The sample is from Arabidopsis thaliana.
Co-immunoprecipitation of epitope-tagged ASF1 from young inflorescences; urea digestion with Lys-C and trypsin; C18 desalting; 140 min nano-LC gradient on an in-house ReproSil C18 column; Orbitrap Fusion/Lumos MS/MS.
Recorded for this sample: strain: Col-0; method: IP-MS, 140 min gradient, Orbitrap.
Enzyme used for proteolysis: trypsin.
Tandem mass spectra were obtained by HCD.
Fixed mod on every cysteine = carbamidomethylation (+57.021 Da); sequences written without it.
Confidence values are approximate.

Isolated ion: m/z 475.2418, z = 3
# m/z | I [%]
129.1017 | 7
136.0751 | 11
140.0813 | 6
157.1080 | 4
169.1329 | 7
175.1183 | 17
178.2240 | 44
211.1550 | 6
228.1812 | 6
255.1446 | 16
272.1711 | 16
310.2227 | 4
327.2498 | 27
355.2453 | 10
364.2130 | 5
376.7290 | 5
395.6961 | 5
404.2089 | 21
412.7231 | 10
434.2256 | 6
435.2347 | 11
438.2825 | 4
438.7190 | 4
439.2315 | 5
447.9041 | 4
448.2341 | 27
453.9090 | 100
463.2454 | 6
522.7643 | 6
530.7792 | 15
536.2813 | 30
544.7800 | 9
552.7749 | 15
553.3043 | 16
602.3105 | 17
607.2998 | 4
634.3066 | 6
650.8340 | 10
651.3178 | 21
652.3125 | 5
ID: RVVM[+15.9949]DRDTYPR (prob. 99%)
Molecular formula: C59H98N20O19S
Precursor error: -0.1 ppm
Bonds covered: 7 of 10
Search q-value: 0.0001
Measured neutral mass: 1422.704 Da
Residues the ladder does not order: M4-D5, R6-D7
Annotated peaks: y1 at 175.1183, y2 at 272.1711, y3 at 435.2347, y4 at 536.2813, y6(2+) at 404.2089, y10(2+) at 634.3066, b3 at 355.2453, y1-H2O at 157.1080, y2-NH3 at 255.1446, y6-NH3(2+) at 395.6961, y10-CH4SO(2+) at 602.3105, b4-CH4SO at 438.2825, b5-CH4SO at 553.3043, a2 at 228.1812, a3 at 327.2498, precursor-CH4SO(3+) at 453.9090, imm(Y) at 136.0751